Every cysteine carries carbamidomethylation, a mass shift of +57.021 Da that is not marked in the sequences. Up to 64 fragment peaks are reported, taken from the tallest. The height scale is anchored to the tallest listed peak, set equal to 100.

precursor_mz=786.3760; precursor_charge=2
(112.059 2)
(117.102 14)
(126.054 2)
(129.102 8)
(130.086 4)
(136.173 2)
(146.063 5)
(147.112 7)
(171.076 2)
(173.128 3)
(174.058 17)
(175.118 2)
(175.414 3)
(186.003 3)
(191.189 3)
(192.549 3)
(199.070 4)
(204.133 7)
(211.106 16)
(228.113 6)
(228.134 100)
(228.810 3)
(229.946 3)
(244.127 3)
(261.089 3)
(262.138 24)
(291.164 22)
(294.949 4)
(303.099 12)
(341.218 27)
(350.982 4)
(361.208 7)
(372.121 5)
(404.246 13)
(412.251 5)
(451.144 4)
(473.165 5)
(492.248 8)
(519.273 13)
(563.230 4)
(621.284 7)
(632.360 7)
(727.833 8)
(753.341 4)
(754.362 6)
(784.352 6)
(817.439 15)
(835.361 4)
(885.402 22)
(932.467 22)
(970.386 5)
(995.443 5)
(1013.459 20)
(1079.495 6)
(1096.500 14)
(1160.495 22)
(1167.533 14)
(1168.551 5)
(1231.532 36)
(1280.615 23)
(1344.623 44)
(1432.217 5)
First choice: VQLAM[+15.9949]QTYEMVDK
Reliability: 99%
Competing matches: none
Formula: C67H110N16O23S2 | Theoretical neutral mass: 1570.7371 Da | Precursor error: +0.2 ppm | Explained intensity: 63% | Measured neutral mass: 1570.737 Da
Fragment assignments: b2 228.134, y11 1344.623, y10 1231.532, b3 341.218, y2 262.138, y11-CH4SO 1280.615, y7 885.402, y9 1160.495, y8 1013.459, b2-NH3 211.106, y10-CH4SO 1167.533, y9-CH4SO 1096.500, y4 492.248, y12-H2O^2+ 727.833, y1-H2O 129.102, y1 147.112, y5 621.284, y3 361.208, y6 784.352, y8-H2O 995.443, b4 412.251, y1-NH3 130.086, int EM 261.089, y2-H2O 244.127

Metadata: Biological source: Homo sapiens. The enzyme used for digestion was trypsin. Precursors were fragmented using HCD.